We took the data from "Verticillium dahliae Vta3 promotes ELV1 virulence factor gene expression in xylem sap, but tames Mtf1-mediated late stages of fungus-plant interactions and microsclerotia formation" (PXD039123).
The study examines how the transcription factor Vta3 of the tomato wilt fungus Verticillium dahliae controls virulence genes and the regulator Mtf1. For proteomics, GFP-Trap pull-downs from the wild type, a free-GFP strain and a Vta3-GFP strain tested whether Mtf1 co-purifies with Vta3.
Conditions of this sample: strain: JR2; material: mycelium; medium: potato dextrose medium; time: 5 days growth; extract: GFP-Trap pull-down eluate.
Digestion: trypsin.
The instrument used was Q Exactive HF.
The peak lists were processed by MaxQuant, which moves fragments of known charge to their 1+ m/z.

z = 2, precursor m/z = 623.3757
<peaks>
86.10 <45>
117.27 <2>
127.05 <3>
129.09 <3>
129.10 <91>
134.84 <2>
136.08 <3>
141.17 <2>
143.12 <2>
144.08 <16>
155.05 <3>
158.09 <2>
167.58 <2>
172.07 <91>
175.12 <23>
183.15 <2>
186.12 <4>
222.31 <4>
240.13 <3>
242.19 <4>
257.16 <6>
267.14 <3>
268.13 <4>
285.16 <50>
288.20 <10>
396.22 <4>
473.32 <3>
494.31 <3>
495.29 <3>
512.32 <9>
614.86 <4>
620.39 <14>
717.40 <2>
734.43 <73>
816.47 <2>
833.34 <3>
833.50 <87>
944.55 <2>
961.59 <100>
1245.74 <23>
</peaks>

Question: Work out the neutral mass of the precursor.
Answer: 1244.737 Da. Working: subtract the proton mass 1.00728 from the m/z, then multiply by 2.

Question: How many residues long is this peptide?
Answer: Number of residues: 10.

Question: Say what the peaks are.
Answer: y7 = 961.59; b2 = 172.07; y6 = 833.50; y5 = 734.43; b3 = 285.16; immonium L/I = 86.10; y1 = 175.12; prec = 1245.74; a2 = 144.08; y4 = 620.39; y2 = 288.20; a3 = 257.16; b4-NH3 = 396.22; internal-IK = 242.19; b3-NH3 = 268.13; prec-NH3++ = 614.86; b2-NH3 = 155.05; y3 = 473.32; b5-NH3 = 495.29; b5-H2O = 494.31; b3-H2O = 267.14; y5-NH3 = 717.40; y6-NH3 = 816.47; y1-NH3 = 158.09

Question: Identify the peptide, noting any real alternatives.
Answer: NGIKVNFK[+57.0215]IR [0.90]

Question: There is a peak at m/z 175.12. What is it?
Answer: m/z 175.12: y1, the last residue (R), charge 1+.

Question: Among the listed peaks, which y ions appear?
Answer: y1, y2, y3, y4, y5, y6 and y7.

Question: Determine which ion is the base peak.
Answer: m/z 961.59, ion y7, the last 7 residues (KVNFKIR), charge 1+.